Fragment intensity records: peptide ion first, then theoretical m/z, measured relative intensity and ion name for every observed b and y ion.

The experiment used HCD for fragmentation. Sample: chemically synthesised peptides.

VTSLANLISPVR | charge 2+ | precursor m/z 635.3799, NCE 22
<peaks>
175.12; 5% y1
201.12; 28% b2
288.16; 5% b3
371.24; 30% y3
401.24; 7% b4
458.27; 100% y4
472.28; 16% b5
491.81; 2% y9^2+
535.32; 16% y10^2+
571.36; 71% y5
585.85; 12% y11^2+
684.44; 18% y6
699.40; 21% b7
798.48; 50% y7
812.49; 18% b8
869.52; 45% y8
899.52; 5% b9
982.60; 10% y9
1069.64; 34% y10
1170.68; 2% y11
</peaks>

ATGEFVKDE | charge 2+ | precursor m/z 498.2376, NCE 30
<peaks>
148.06; 9% y1
173.09; 68% b2
230.11; 2% b3
263.09; 15% y2
319.16; 9% y5^2+
359.16; 10% b4
391.18; 100% y3
412.20; 1% y7^2+
462.72; 8% y8^2+
490.25; 53% y4
506.22; 4% b5
605.29; 2% b6
637.32; 65% y5
766.36; 15% y6
823.38; 91% y7
848.41; 3% b8
924.43; 11% y8
</peaks>

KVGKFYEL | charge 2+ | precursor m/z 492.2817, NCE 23
<peaks>
132.10; 28% y1
228.17; 17% b2
261.14; 11% y2
285.19; 5% b3
362.21; 4% b6^2+
413.29; 9% b4
424.21; 7% y3
426.73; 90% b7^2+
560.36; 8% b5
571.28; 7% y4
699.37; 3% y5
723.42; 21% b6
756.39; 100% y6
852.46; 29% b7
855.46; 97% y7
</peaks>

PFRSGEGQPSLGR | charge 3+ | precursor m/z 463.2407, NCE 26
<peaks>
232.14; 3% y2
265.16; 50% y5^2+
337.67; 6% b6^2+
345.22; 6% y3
366.18; 4% b7^2+
401.23; 3% b3
430.21; 45% b8^2+
432.26; 12% y4
529.31; 100% y5
572.30; 3% y11^2+
645.83; 8% y12^2+
674.33; 8% b6
714.39; 1% y7
731.35; 14% b7
859.41; 24% b8
</peaks>

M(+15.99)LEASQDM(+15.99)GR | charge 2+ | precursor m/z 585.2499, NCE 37
<peaks>
175.12; 10% y1
232.14; 14% y2
261.13; 100% b2
311.63; 2% y5^2+
355.15; 3% y6^2+
379.18; 37% y3
390.17; 81% b3
461.21; 5% b4
494.20; 25% y4
511.73; 2% y9^2+
622.26; 22% y5
709.29; 68% y6
780.33; 88% y7
909.37; 78% y8
1022.46; 12% y9
</peaks>

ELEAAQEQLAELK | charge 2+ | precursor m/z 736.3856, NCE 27
<peaks>
147.11; 30% y1
243.13; 54% b2
260.20; 65% y2
372.18; 34% b3
389.24; 45% y3
443.21; 15% b4
460.28; 51% y4
479.76; 6% y8^2+
514.25; 16% b5
515.28; 5% y9^2+
550.80; 4% y10^2+
573.36; 30% y5
615.32; 8% y11^2+
642.31; 9% b6
671.86; 3% y12^2+
701.42; 30% y6
771.35; 8% b7
830.46; 69% y7
899.41; 8% b8
958.52; 85% y8
1012.49; 11% b9
1029.56; 100% y9
1083.53; 14% b10
1100.59; 78% y10
1229.64; 48% y11
</peaks>